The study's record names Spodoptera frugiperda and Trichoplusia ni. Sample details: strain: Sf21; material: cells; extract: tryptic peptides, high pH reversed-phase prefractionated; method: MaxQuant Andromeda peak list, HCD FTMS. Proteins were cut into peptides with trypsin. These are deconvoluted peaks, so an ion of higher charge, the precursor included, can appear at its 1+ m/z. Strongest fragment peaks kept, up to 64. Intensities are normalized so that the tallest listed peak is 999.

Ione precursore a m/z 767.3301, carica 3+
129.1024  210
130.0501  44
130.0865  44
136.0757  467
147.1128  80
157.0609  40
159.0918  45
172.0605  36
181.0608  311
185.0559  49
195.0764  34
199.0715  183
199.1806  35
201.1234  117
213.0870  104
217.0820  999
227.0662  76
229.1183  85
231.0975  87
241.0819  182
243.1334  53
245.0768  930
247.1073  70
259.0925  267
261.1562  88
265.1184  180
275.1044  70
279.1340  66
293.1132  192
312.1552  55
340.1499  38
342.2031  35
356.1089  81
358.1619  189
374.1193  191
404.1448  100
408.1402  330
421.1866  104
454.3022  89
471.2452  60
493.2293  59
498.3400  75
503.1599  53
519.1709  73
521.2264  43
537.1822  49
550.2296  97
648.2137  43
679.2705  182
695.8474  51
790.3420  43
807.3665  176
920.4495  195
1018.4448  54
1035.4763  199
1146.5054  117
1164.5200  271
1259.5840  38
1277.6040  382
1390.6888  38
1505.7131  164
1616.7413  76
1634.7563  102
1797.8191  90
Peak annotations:
129.1024  y1-H2O+
130.0865  y1-NH3+
136.0757  imm Y
147.1128  y1+
201.1234  DI-CO internal
217.0820  a2+
227.0662  b2-H2O+
229.1183  DI internal
231.0975  EE-CO internal
241.0819  EE-H2O internal
243.1334  LE internal
245.0768  b2+
259.0925  EE internal
261.1562  y2+
265.1184  EY-CO internal
275.1044  EY-H2O internal
293.1132  EY internal
340.1499  EDI-H2O internal
342.2031  DIL internal
356.1089  b3-H2O+
358.1619  EDI internal
374.1193  b3+
408.1402  YED internal
421.1866  y3+
471.2452  EDIL internal
503.1599  b4+
521.2264  YEDI internal
537.1822  EYED internal
550.2296  y4+
648.2137  b5-H2O+
679.2705  y5+
695.8474  y11++
790.3420  y6-NH3+
807.3665  y6+
920.4495  y7+
1018.4448  y8-NH3+
1035.4763  y8+
1146.5054  y9-H2O+
1164.5200  y9+
1259.5840  y10-H2O+
1277.6040  y10+
1390.6888  y11+
1505.7131  y12+
1616.7413  y13-H2O+
1634.7563  y13+
1797.8191  y14+
Match: DEEEYEDILEDIKEEC[Carbamidomethyl]NK
How sure: 99%
Other possibilities: none
PTMs: carbamidomethylation on C16; Formula: C95H146N22O42S; Precursor mass error: -0.0 ppm; Share of listed intensity explained: 84%; Cleavages seen: 16 of 17; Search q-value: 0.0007